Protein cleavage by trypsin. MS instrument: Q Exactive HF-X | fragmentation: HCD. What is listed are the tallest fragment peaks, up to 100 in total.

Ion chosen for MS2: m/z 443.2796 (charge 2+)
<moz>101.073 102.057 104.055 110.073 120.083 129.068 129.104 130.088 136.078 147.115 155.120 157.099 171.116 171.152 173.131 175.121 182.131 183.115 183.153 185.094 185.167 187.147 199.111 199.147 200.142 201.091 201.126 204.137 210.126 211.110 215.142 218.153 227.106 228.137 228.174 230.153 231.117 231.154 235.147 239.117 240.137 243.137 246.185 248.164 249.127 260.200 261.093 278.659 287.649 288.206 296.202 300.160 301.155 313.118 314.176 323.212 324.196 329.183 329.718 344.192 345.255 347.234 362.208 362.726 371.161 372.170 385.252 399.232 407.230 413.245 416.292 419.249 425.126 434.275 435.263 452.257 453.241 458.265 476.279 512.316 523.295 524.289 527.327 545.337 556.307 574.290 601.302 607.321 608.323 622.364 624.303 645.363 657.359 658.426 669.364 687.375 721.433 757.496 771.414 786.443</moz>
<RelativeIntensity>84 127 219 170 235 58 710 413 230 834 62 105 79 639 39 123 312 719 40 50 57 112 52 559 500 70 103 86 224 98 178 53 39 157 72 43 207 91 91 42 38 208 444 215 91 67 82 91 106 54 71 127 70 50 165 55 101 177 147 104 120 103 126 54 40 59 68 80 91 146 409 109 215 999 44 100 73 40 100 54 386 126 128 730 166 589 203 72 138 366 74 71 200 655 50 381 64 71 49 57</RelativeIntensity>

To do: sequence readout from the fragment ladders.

Neutral precursor mass: 884.545 Da, from m/z 443.2796 at charge 2+.

y series from the C-terminal end, starting value H2O + H+ (19.018):
y1 147.115: +128.097 = K
y2 246.185: +99.070 = V
y3 345.255: +99.070 = V
y4 416.292: +71.037 = A
y5 545.337: +129.045 = E
y6 658.426: +113.089 = L/I
y7 757.496: +99.070 = V
Taking the last y ion from MH+ leaves 128.06 = Q

With a calculated mass of 884.533 Da, QVIEAVVK is the matched peptide. The steps do not tell L from I, so the letters chosen there are not shown by the ladders.

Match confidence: 99%
Ion assignments:
a1: 101.073
imm E: 102.057
y1-H2O: 129.104
y1-NH3: 130.088
y1: 147.115
a2: 200.142
b2-H2O: 210.126
b2-NH3: 211.110
b2: 228.137
y2-H2O: 228.174
y2: 246.185
internal-EAV: 300.160
internal-IEA: 314.176
b3-H2O: 323.212
b3-NH3: 324.196
y6²⁺: 329.718
y3: 345.255
internal-EAVV: 399.232
internal-VIEA: 413.245
y4: 416.292
parent-H2O²⁺: 434.275
b4-H2O: 452.257
b4-NH3: 453.241
b5-H2O: 523.295
y5-H2O: 527.327
y5: 545.337
b6-H2O: 622.364
y6: 658.426
b7-H2O: 721.433
y7: 757.496